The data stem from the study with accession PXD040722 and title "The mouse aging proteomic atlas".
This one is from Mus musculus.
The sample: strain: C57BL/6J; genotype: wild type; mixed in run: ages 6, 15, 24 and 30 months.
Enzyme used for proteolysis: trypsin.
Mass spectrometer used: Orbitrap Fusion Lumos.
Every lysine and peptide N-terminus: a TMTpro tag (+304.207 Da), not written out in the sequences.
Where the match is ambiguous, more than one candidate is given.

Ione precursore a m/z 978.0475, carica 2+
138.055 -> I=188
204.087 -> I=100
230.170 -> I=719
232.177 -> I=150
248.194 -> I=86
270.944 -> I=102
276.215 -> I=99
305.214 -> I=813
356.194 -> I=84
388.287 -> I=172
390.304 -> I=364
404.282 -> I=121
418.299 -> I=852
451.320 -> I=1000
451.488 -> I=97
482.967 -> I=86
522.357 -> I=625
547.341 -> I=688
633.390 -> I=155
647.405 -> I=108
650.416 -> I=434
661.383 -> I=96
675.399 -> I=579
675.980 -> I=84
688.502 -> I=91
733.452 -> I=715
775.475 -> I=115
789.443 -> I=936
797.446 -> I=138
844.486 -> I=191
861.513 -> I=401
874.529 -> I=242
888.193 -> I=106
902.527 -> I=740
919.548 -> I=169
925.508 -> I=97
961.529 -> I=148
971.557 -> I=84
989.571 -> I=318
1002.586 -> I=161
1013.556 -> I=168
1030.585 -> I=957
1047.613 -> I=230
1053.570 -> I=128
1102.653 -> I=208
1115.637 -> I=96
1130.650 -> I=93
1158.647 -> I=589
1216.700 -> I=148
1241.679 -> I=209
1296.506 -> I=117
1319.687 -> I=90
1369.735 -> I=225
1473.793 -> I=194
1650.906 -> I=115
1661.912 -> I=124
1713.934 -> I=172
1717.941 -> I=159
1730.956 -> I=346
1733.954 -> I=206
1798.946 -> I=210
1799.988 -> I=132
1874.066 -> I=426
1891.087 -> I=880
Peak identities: 305.214 tag ion, 356.194 int. QNL, 390.304 a_1, 418.299 b_1, 451.320 y_1, 522.357 y_2, 547.341 b_2, 633.390 y_3-NH3, 647.405 a_3, 650.416 y_3, 675.399 b_3, 733.452 y_4-CH4SO, 789.443 b_4, 797.446 y_4, 861.513 y_5-CH4SO, 874.529 a_5, 902.527 b_5, 925.508 y_5, 989.571 y_6-CH4SO, 1002.586 a_6, 1013.556 b_6-NH3, 1030.585 b_6, 1053.570 y_6, 1102.653 y_7-CH4SO, 1130.650 a_7, 1158.647 b_7, 1216.700 y_8-CH4SO, 1241.679 b_8-CH4SO, 1369.735 b_9-CH4SO, 1473.793 y_10-CH4SO
Suggested sequence: LEQNLQQM(+15.99)QAK (secure)
Elemental formula: C71[13C]14H145N19[15N]4O26S
Mass error: +0.1 ppm